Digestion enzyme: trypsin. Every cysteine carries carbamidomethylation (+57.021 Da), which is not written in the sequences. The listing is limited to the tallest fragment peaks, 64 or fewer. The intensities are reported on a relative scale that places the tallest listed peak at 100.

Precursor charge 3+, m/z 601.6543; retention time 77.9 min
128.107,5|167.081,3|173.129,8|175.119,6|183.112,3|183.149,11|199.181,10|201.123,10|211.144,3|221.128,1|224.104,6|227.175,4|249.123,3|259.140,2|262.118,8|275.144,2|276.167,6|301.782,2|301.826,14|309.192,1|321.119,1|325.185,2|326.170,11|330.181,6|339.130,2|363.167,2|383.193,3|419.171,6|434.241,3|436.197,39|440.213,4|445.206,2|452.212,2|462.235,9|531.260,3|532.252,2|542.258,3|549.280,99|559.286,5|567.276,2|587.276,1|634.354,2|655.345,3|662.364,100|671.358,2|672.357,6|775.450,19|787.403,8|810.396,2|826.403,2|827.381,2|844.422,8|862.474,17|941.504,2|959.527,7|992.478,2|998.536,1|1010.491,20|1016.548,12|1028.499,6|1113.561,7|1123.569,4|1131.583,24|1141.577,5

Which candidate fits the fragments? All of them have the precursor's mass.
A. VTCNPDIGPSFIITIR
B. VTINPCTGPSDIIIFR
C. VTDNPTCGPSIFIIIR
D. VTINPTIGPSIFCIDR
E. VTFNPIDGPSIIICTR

Candidate E: VTFNPIDGPSIIICTR.

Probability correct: 0.99
Assigned peaks: 175.12 y1, 276.17 y2, 436.20 y3, 549.28 y4, 275.14 y4++, 662.36 y5, 775.45 y6, 862.47 y7, 959.53 y8, 1016.55 y9, 1131.58 y10, 671.36 y12++, 201.12 b2, 462.24 b4, 559.29 b5, 787.40 b7, 844.42 b8, 1028.50 b10, 1141.58 b11, 259.14 y2-NH3, 419.17 y3-NH3, 532.25 y4-NH3, 998.54 y9-H2O, 1113.56 y10-H2O, 183.11 b2-H2O, 330.18 b3-H2O, 445.21 b4-NH3, 542.26 b5-NH3, 655.35 b6-NH3, 826.40 b8-H2O, 827.38 b8-NH3, 1010.49 b10-H2O, 1123.57 b11-H2O, 173.13 a2, 434.24 a4, 183.15 int. PI-CO, 199.18 int. II-CO, 211.14 int. PI, 221.13 int. TF-CO, 227.18 int. II, 249.12 int. TF, 262.12 int. FN, 325.19 int. NPI, 326.17 int. PID, 363.17 int. TFN, 383.19 int. PIDG, 440.21 int. NPID, 567.28 int. PIDGPS